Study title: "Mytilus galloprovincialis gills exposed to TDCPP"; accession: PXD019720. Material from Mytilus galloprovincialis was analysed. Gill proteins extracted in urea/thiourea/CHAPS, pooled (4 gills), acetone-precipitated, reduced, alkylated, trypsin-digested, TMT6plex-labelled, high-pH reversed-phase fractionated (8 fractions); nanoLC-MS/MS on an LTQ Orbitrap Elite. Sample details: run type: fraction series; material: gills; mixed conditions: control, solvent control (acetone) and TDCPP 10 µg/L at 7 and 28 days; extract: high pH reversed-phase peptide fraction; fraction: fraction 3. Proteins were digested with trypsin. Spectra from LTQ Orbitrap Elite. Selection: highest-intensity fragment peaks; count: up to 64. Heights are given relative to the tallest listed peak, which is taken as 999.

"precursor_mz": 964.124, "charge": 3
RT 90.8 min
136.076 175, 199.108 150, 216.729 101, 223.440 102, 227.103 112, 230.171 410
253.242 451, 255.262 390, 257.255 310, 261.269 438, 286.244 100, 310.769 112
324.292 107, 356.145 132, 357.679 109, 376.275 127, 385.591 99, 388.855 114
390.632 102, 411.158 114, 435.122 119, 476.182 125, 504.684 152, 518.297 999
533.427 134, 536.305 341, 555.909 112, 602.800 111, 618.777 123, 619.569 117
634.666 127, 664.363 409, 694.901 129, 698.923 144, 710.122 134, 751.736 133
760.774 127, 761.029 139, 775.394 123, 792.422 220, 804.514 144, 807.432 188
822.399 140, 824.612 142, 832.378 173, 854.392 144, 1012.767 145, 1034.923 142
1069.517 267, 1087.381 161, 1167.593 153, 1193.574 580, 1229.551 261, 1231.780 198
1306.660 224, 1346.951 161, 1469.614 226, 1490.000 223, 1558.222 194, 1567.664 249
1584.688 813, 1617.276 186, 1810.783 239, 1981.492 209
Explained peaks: 376.275 = y1 +K(+229.16), 536.305 = y2 +C(+57.02), 664.363 = y3 +Q, 792.422 = y4 +Q, 1069.517 = y7 +GGY, 1229.551 = y8 +C(+57.02), 1584.688 = y11 +PEE, 518.297 = b2 +C(+57.02)K(+229.16), 1193.574 = b8, 1306.660 = b9 +L, 775.394 = y4-NH3, 1469.614 = y10-H2O, 1567.664 = y11-NH3, 822.399 = b12-H2O++, 356.145 = int(PEE), 136.076 = immonium Y, 230.171 = cleaved tag
First choice: C(+57.02)K(+229.16)PGYTQELPEEC(+57.02)GGYQQC(+57.02)K(+229.16), probable, 90%
Modifications: carbamidomethylation on C1, a TMT 6/10/11-plex tag on K2, carbamidomethylation on C13, carbamidomethylation on C19 and a TMT 6/10/11-plex tag on K20
Calculated monoisotopic mass: 2889.3501 Da
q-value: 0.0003
Source protein: Fibrillin 1 (MGAL_10B036187, A0A8B6GUZ8)
Measured neutral mass: 2889.350 Da